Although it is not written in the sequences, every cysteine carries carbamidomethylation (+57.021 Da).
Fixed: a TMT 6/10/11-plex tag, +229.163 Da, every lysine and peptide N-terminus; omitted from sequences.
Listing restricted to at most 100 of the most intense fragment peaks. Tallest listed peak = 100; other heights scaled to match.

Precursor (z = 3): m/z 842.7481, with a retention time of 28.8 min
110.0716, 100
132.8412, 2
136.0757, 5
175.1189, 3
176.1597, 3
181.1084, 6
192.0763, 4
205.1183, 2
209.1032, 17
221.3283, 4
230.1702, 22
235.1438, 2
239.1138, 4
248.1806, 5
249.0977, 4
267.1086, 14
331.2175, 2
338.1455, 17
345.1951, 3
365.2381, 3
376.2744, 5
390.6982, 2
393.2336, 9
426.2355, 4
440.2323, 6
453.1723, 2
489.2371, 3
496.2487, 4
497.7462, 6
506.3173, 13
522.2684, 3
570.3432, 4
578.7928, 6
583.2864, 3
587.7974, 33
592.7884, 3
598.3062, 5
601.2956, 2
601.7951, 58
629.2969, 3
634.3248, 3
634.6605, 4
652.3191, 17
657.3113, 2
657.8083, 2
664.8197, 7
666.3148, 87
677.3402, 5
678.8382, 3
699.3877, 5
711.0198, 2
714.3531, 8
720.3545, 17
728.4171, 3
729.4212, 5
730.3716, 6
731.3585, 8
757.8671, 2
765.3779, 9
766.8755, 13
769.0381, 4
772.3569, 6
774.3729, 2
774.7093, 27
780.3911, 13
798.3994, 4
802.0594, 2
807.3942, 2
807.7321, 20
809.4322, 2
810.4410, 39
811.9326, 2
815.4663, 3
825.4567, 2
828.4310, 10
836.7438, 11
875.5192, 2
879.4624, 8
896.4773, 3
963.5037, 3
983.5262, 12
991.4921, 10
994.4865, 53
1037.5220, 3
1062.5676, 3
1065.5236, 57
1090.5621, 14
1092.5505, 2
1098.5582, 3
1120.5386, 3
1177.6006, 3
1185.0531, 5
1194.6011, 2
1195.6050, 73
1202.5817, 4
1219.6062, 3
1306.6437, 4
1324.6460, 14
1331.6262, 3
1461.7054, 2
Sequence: YICNVDAHEPDKEEYVS
Est. probability: 0.99
Runners-up: none
Mods: only the fixed ones
Mass error: +3.0 ppm
Bond coverage: 11 of 16
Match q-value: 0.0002
Observed mass: 2525.222 Da
Stretches of unproven order: C3-N4, K12-Y15, V16-S17
Fragment ions: {"110.0716": "imm. H", "136.0757": "imm. Y", "181.1084": "internal AH-CO", "205.1183": "y2+", "209.1032": "internal AH", "230.1702": "intact tag", "239.1138": "internal HE-CO", "249.0977": "internal HE-H2O", "267.1086": "internal HE", "338.1455": "internal AHE", "365.2381": "a1+", "393.2336": "b1+", "453.1723": "internal DAHE", "506.3173": "b2+", "570.3432": "internal PDK", "592.7884": "b8-H2O++", "598.3062": "y8++", "601.7951": "b8++", "657.3113": "b9-H2O++", "657.8083": "b9-NH3++", "666.3148": "b9++", "699.3877": "internal EPDK", "731.3585": "y10++", "757.8671": "y11-H2O++", "766.8755": "y11++", "772.3569": "b11++", "780.3911": "b4+", "828.4310": "internal PDKEE", "836.7438": "precursor-H2O+++", "879.4624": "b5+", "983.5262": "y6+", "991.4921": "internal PDKEEY", "994.4865": "b6+", "1037.5220": "a7+", "1065.5236": "b7+", "1098.5582": "y7+", "1177.6006": "y8-H2O+", "1195.6050": "y8+", "1202.5817": "b8+", "1306.6437": "y9-H2O+", "1324.6460": "y9+", "1331.6262": "b9+", "1461.7054": "y10+"}

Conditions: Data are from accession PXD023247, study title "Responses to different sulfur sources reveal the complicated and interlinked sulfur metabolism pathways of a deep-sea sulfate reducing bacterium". The origin of the sample is Oceanidesulfovibrio marinus. Recorded for this sample: run type: fraction series; strain: CS1; material: cells. Digestion of the proteins employed trypsin. Mass spectrometer Q Exactive Plus, fragmentation HCD.